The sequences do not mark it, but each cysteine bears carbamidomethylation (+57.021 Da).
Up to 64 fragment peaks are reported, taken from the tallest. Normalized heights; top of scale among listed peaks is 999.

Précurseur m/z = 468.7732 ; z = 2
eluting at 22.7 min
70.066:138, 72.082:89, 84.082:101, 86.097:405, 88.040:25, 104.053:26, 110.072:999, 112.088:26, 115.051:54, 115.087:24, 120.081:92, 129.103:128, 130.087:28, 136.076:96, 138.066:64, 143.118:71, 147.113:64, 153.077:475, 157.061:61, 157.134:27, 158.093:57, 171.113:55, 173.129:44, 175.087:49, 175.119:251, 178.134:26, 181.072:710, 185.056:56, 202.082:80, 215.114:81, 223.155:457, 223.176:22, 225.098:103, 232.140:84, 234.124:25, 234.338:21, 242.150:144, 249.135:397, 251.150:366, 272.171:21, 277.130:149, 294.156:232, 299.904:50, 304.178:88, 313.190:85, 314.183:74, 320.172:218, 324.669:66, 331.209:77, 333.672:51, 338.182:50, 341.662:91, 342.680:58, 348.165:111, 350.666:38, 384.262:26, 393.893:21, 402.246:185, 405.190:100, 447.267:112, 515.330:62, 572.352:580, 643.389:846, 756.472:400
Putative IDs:
  [Carbamyl]-HLAGLAVGR (99%)
Precursor error: +1.9 ppm; Backbone bonds with an ion: 8 of 8; Protein's organism: Homo sapiens; Measured neutral mass: 935.532 Da
Explained peaks:
175.119,y1
232.140,y2
331.209,y3
402.246,y4
515.330,y5
572.352,y6
643.389,y7
756.472,y8
181.072,b1
294.156,b2
158.093,y1-NH3
215.114,y2-NH3
314.183,y3-NH3
153.077,a1
143.118,internal-GL-CO
171.113,internal-GL
242.150,internal-LAG
313.190,internal-AGLA
72.082,imm. V
86.097,imm. L/I
110.072,imm. H
112.088,imm. R-NH3

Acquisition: The analysed material came from Homo sapiens. Sample details: material: lung tissue; clinical group: lung squamous cell carcinoma tumor; method: label-free LC-MS/MS, Q Exactive, basic reversed-phase fractionation; fraction: bRPLC fraction 07. Protease used: trypsin. MS/MS fragmentation: HCD.